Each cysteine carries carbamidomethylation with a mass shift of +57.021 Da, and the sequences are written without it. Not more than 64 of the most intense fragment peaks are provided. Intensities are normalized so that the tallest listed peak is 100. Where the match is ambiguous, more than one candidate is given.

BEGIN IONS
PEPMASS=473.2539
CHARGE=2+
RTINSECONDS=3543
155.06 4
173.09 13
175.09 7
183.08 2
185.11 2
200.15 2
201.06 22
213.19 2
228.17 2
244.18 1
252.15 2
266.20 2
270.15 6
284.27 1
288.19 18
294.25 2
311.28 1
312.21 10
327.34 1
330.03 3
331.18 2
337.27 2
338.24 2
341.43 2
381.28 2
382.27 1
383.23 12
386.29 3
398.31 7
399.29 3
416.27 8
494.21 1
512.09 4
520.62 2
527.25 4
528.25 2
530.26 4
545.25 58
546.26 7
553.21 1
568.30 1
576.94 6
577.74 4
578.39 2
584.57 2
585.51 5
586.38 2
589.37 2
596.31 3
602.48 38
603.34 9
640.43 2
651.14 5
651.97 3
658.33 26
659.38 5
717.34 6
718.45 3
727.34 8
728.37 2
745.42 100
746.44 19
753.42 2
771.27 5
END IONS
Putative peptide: AESLEQLR
Conf.: 0.99
Modifications: none
Calculated mass: 944.4927 Da
Explained intensity: 65%
Bonds covered: 4 of 7
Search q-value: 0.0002
Precursor neutral mass: 944.493 Da
Fragment assignments: 175.09 [y1], 416.27 [y3], 545.25 [y4], 745.42 [y6], 201.06 [b2], 530.26 [b5], 398.31 [y3-H2O], 527.25 [y4-H2O], 727.34 [y6-H2O], 183.08 [b2-H2O], 383.23 [b4-H2O], 753.42 [b7-H2O], 173.09 [a2], 288.19 [y2 or b3], 658.33 [y5 or b6], 546.26 [y4 M+1], 746.44 [y6 M+1]

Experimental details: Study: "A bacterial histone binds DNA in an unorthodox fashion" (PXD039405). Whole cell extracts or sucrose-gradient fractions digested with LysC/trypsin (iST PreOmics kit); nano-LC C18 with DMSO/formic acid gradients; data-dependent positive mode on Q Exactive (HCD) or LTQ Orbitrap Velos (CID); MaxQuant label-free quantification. Conditions of this sample: organism: Bdellovibrio bacteriovorus; material: cells; extract: sucrose gradient top fraction (soluble cytosolic proteins); method: LTQ Orbitrap Velos, CID, 120 min stepped gradient. The peptides result from digestion with trypsin. Acquired with CID fragmentation. Fragments were measured at unit resolution, so match them within 0.5 m/z.